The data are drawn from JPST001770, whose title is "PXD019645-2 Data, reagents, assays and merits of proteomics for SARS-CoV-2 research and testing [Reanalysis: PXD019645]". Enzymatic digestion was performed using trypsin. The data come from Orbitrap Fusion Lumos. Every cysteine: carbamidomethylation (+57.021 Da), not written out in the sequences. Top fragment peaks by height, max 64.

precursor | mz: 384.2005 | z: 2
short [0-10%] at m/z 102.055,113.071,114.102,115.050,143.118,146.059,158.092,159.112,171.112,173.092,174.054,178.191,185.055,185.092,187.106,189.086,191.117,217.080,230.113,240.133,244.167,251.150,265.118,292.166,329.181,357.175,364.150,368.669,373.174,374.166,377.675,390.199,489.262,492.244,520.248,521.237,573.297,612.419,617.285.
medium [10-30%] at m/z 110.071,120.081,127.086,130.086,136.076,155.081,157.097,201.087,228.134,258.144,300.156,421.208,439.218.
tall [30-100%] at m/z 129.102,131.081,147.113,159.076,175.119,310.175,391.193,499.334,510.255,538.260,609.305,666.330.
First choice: TGVAEYK
Conf.: confident
Mods: none
Formula: C34H54N8O12
Calculated monoisotopic mass: 766.3861 Da
Error: +0.4 ppm
Cleavages seen: 5 of 6
Measured neutral mass: 766.386 Da
Order taken from the database: T1-G2
Peak annotations: y1 at 147.11 | y2 at 310.18 | y3 at 439.22 | y4 at 510.26 | b2 at 159.08 | b3 at 258.14 | b4 at 329.18 | y1-H2O at 129.10 | y1-NH3 at 130.09 | y2-H2O at 292.17 | y3-H2O at 421.21 | y4-H2O at 492.24 | b3-H2O at 240.13 | a2 at 131.08 | int VA-CO at 143.12 | int GV at 157.10 | int VA at 171.11 | int AE-CO at 173.09 | int AE at 201.09 | int GVA at 228.13 | int VAE at 300.16 | int GVAE at 357.18 | int AEY at 364.15 | imm E at 102.06 | imm Y at 136.08